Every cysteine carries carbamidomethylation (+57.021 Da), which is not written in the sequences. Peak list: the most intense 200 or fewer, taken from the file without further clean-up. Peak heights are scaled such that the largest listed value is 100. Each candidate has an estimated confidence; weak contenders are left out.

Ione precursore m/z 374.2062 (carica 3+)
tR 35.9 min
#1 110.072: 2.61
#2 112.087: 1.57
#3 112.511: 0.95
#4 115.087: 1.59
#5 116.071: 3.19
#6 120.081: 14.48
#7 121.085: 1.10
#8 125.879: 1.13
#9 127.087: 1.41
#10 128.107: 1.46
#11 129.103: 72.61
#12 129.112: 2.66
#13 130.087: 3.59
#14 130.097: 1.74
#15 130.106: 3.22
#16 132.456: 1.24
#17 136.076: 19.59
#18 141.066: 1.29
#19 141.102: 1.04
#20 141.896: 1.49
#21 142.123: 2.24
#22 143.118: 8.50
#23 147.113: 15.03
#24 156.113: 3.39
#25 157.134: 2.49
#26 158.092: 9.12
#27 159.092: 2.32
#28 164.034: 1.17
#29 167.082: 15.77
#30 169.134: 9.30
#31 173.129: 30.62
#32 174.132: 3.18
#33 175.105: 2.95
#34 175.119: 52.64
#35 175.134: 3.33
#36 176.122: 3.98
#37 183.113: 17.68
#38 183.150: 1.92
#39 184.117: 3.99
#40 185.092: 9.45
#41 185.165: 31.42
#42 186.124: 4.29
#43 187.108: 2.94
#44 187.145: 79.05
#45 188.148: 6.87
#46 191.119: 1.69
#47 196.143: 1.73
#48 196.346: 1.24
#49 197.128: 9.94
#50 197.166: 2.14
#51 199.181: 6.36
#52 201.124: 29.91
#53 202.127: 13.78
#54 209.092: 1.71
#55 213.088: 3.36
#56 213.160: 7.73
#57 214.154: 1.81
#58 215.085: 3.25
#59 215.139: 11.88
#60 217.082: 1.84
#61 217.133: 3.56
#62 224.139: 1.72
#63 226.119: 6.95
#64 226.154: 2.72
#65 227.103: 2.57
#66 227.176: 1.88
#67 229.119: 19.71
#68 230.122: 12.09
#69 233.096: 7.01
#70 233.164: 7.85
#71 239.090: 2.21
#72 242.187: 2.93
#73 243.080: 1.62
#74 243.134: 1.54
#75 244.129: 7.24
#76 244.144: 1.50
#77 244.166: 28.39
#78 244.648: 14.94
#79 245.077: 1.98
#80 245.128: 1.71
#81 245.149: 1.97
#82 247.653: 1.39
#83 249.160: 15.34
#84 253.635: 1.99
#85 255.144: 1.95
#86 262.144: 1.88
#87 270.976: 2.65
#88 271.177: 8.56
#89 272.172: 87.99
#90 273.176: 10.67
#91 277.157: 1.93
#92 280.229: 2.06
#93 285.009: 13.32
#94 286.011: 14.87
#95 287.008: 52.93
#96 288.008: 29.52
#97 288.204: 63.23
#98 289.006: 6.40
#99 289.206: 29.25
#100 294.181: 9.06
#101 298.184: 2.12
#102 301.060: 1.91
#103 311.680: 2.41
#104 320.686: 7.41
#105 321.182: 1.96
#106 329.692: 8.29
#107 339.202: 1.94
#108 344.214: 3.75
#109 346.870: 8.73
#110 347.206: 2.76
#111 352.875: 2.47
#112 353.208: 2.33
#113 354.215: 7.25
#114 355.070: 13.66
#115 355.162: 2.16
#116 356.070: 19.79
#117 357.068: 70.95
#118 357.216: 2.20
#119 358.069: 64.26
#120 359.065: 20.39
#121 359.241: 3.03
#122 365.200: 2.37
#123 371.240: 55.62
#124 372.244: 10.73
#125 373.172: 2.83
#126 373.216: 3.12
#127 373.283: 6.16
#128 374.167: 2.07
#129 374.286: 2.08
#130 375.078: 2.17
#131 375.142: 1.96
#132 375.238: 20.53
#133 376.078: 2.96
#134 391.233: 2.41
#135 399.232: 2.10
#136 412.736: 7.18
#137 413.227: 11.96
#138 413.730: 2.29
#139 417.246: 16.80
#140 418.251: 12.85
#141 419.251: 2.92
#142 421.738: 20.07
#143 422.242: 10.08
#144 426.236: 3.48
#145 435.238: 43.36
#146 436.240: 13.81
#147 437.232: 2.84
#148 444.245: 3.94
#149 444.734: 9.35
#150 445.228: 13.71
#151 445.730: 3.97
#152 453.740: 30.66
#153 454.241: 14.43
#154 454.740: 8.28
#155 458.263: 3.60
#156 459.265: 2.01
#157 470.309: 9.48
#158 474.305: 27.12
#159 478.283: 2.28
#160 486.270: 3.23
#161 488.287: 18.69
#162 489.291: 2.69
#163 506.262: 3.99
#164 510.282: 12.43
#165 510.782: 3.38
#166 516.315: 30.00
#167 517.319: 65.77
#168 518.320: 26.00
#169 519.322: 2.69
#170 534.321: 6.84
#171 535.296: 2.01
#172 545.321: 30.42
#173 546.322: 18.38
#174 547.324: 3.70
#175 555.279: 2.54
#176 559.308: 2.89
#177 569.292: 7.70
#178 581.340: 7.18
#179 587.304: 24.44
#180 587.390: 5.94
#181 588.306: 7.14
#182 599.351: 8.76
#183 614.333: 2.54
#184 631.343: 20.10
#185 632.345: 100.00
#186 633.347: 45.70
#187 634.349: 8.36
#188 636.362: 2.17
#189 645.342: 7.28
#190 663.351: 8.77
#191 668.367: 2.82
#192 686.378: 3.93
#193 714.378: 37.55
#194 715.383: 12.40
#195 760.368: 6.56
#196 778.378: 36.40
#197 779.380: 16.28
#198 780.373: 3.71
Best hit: TLKDEVM(ox)LR
Assignment confidence: almost certain
Formula: C47H85N13O16S
Calculated mass: 1119.5958 Da
Precursor mass error: +0.9 ppm
Matched intensity: 32%
Protein match: Ankyrin repeat and SOCS box protein 14 (ASB14, A6NK59)
Taxon: Homo sapiens
Matched peaks: y1 at 175.12 | y2 at 288.20 | y3 at 435.24 | y5 at 663.35 | y6 at 778.38 | y7²⁺ at 453.74 | y8²⁺ at 510.28 | b2 at 215.14 | b4 at 458.26 | b5 at 587.30 | b6 at 686.38 | y1-NH3 at 158.09 | y2-NH3 at 271.18 | y3-CH4SO at 371.24 | y4-CH4SO at 470.31 | y5-CH4SO at 599.35 | y5-H2O at 645.34 | y6-CH4SO at 714.38 | y6-H2O at 760.37 | y7-CH4SO²⁺ at 421.74 | y7-H2O²⁺ at 444.73 | y7-NH3²⁺ at 445.23 | y8-CH4SO²⁺ at 478.28 | b2-H2O at 197.13 | b5-H2O at 569.29 | b6-H2O at 668.37 | a2 at 187.15 | a5 at 559.31 | precursor-CH4SO³⁺ at 352.88 | int(KDE-H2O) at 355.16 | int(LKD) at 357.22 | int(KDE) at 373.17 | immonium R-NH3 at 112.09 | immonium R at 129.11 | y1 M+1 at 176.12 | a2 M+1 at 188.15 | y2 M+1 at 289.21 | precursor-CH4SO³⁺ M+1 at 353.21 | y3-CH4SO M+1 at 372.24 | y7-CH4SO²⁺ M+1 at 422.24 | y3 M+1 at 436.24 | y7-NH3²⁺ M+1 at 445.73 | y7²⁺ M+1 at 454.24 | y7²⁺ M+2 at 454.74 | b4 M+1 at 459.27 | y8²⁺ M+1 at 510.78 | b5 M+1 at 588.31 | y6-CH4SO M+1 at 715.38 | y6 M+1 at 779.38

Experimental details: Source organism: Homo sapiens. Which fragmentation method? HCD.